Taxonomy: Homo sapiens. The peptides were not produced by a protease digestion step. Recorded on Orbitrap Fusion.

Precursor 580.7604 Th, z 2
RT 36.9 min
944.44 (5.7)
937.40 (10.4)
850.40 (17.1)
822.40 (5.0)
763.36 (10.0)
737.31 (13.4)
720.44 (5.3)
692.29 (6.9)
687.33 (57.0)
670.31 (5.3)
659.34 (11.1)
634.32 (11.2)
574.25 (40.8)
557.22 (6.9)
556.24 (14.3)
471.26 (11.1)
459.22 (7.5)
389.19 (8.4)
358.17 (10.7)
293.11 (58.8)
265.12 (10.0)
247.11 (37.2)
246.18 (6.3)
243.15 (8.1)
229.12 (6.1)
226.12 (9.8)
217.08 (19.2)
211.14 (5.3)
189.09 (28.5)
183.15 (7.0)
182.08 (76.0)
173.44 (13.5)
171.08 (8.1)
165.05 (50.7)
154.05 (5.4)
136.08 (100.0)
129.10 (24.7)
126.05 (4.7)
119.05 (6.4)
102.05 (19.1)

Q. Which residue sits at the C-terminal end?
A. Tyrosine, written Y.

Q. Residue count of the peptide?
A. 9 residues long.

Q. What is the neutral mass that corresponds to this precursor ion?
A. Using (m/z − 1.00728) × 2, the mass is 1159.506 Da.

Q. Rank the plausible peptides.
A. SENKDLYEY
Est. probability: 99%

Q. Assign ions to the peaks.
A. imm(Y) (136.08) | y1 (182.08) | y2-H2O (293.11) | b6 (687.33) | b5 (574.25) | a2 (189.09) | b2 (217.08) | imm(E) (102.05) | b7 (850.40) | b5-H2O (556.24) | a6 (659.34) | int(NKDL) (471.26) | int(NKD) (358.17) | int(NK) (243.15) | b4 (459.22) | b5-NH3 (557.22) | int(DL) (229.12) | y7 (944.44) | b6-NH3 (670.31) | a7 (822.40)

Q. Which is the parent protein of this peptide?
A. Nicastrin (NCSTN, Q92542), residues 594 to 602.